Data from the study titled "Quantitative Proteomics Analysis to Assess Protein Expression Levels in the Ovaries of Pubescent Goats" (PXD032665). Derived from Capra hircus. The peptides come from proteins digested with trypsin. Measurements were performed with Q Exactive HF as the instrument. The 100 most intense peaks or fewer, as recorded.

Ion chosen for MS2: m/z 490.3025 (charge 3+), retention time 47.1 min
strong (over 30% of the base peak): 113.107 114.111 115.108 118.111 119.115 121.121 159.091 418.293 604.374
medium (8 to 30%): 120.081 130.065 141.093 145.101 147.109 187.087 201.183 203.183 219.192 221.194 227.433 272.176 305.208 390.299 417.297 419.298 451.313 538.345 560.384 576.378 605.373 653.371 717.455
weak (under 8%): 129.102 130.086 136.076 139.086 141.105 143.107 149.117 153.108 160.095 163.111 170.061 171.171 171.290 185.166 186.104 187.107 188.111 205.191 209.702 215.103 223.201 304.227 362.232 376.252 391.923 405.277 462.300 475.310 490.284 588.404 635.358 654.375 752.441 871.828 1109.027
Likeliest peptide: [iTRAQ8plex]-IWLVDSK[iTRAQ8plex]
Probability correct: 0.99
Mods: an iTRAQ 8-plex tag on the N-terminus and an iTRAQ 8-plex tag on K7
Formula: C55[13C]14H113N15[15N]2O17
Error: -3.7 ppm
Share of listed intensity explained: 64%
Cleavages seen: 6 of 6
Measured neutral mass: 1467.886 Da
Labelled peaks:
m/z 418.293: b1
m/z 159.091: Imm-W
m/z 119.115: tag reporter
m/z 604.374: b2
m/z 113.107: tag reporter
m/z 118.111: tag reporter
m/z 121.121: tag reporter
m/z 114.111: tag reporter
m/z 115.108: tag reporter
m/z 538.345: y2
m/z 653.371: y3
m/z 305.208: tag ion
m/z 717.455: b3
m/z 576.378: a2
m/z 451.313: y1
m/z 390.299: a1
m/z 605.373: b2 M+1
m/z 419.298: b1 M+1
m/z 635.358: y3-H2O
m/z 654.375: y3 M+1
m/z 752.441: y4
m/z 160.095: Imm-W M+1